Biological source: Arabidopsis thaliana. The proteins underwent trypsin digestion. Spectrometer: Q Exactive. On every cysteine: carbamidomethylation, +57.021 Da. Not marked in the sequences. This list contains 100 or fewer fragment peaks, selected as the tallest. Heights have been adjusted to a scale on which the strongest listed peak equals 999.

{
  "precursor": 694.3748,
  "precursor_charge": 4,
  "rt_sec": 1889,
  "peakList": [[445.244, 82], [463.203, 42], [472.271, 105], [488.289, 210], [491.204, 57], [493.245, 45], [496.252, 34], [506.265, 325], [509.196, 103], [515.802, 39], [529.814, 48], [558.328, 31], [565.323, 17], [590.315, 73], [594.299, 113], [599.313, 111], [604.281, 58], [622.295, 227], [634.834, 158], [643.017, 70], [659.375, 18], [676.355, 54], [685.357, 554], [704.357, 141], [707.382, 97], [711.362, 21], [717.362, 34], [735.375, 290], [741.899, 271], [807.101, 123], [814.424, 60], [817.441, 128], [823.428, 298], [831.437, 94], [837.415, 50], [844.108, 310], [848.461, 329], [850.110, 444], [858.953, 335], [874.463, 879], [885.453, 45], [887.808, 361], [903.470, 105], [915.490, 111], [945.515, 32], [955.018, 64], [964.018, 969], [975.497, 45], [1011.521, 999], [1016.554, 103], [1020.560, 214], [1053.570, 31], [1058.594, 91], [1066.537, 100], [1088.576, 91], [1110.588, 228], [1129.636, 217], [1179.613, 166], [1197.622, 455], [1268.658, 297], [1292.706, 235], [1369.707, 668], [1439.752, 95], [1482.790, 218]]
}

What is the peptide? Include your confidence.
#1 ILENAGHLPLAYITASVHGLTDIAER, very high

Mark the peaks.
| m/z | ion |
|---|---|
| 445.244 | internal PLAY |
| 506.265 | y9^2 |
| 558.328 | internal PLAYI |
| 565.323 | b11^2 |
| 590.315 | y11-H2O^2 |
| 599.313 | y11^2 |
| 634.834 | y12^2 |
| 643.017 | y18^3 |
| 659.375 | internal PLAYIT |
| 676.355 | y13-H2O^2 |
| 685.357 | y13^2 |
| 704.357 | y6 |
| 707.382 | a7 |
| 717.362 | b7-H2O |
| 735.375 | b7 |
| 741.899 | y14^2 |
| 807.101 | y23^3 |
| 814.424 | y15-H2O^2 |
| 817.441 | y7 |
| 823.428 | y15^2 |
| 831.437 | b8-NH3 |
| 848.461 | b8 |
| 850.110 | y24^3 |
| 858.953 | y16^2 |
| 874.463 | y8 |
| 887.808 | y25^3 |
| 915.490 | y17^2 |
| 945.515 | b9 |
| 955.018 | y18-H2O^2 |
| 964.018 | y18^2 |
| 1011.521 | y9 |
| 1020.560 | y19^2 |
| 1058.594 | b10 |
| 1110.588 | y10 |
| 1129.636 | b11 |
| 1179.613 | y11-H2O |
| 1197.622 | y11 |
| 1268.658 | y12 |
| 1292.706 | b12 |
| 1369.707 | y13 |
| 1482.790 | y14 |

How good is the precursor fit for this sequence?
The error is -2.2 ppm, given a calculated m/z of 694.3763.

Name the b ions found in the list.
b7, b8, b9, b10, b11 and b12.

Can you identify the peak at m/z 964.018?
The ion y18^2 gives the peak at m/z 964.018; it corresponds to the last 18 residues (PLAYITASVHGLTDIAER), charge 2+.